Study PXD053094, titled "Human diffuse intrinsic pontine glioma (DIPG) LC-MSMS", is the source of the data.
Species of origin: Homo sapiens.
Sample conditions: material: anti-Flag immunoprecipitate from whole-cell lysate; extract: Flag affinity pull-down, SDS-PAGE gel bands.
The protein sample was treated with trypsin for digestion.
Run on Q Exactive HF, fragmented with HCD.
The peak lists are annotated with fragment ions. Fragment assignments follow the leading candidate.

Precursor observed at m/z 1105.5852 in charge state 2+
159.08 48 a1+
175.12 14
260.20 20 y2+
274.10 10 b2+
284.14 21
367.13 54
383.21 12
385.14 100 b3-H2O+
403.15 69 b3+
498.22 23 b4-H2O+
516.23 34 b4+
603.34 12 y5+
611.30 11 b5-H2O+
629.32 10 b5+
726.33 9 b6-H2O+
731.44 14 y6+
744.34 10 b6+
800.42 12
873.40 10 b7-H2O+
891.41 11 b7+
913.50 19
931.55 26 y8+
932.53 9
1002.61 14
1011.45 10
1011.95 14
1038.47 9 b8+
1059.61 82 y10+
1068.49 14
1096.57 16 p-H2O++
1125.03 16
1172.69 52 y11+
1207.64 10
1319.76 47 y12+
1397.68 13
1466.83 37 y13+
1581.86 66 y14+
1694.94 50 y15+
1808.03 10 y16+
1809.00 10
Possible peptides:
  [Carbamidomethyl]-ESEIIDFFLGASLKDEVLK (toss-up, 60%)